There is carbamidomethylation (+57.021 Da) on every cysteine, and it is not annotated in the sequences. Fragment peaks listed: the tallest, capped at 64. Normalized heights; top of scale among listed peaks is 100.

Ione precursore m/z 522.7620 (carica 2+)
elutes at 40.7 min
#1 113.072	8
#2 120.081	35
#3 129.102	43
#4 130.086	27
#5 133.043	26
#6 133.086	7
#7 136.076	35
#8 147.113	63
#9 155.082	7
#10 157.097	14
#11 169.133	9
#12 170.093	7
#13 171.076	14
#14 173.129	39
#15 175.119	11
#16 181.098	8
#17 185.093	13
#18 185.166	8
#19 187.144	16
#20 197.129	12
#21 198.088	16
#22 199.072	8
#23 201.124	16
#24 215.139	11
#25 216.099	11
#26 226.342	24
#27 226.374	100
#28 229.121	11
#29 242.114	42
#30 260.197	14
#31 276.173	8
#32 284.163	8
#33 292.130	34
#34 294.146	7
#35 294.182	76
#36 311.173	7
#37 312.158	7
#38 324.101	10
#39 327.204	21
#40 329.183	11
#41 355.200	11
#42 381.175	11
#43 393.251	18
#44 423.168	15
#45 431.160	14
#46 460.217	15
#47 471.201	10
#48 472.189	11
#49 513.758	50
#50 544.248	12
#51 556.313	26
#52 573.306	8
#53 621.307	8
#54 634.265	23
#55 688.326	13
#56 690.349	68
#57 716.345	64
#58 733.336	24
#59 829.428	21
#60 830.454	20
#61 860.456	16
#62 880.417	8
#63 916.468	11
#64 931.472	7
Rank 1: QSICYVFK
Certainty: 99%
PTMs: only the fixed ones
Formula: C48H73N11O13S
Precursor error: -1.5 ppm
Matched intensity: 54%
Residues whose order the peaks leave open: none
Peak identities: 294.182 y2, 716.345 y5, 147.113 y1, 513.758 parent-H2O++, 129.102 y1-H2O, 173.129 internal-SI-CO, 120.081 immonium F, 136.076 immonium Y, 130.086 y1-NH3, 556.313 y4, 133.043 immonium C(cam), 733.336 b6-H2O, 634.265 b5-H2O, 829.428 y6, 393.251 y3, 198.088 b2-H2O, 201.124 internal-SI, 423.168 internal-CYV, 472.189 b4-NH3, 916.468 y7, 216.099 b2, 329.183 b3, 471.201 b4-H2O, 324.101 internal-CY, 199.072 b2-NH3, 276.173 y2-H2O, 312.158 b3-NH3, 311.173 b3-H2O

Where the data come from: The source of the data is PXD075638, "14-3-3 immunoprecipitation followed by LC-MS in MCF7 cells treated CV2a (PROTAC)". Sampled organism(s): Homo sapiens. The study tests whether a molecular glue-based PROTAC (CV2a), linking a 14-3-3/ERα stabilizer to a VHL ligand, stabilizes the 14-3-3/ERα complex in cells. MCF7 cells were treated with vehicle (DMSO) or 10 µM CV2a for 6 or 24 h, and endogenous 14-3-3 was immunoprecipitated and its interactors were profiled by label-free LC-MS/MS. Pan-14-3-3 antibody immunoprecipitation from 1 mg lysate on protein A/G magnetic beads, on-bead trypsin digestion, C18 desalting; nanoLC C18 50 cm, 68 min gradient, Orbitrap Exploris 480, DDA HCD positive mode. Sample conditions: strain: MCF7; material: cells; extract: pan-14-3-3 immunoprecipitation. Proteins were digested with trypsin. Fragmentation by HCD; spectra measured on Orbitrap Exploris 480.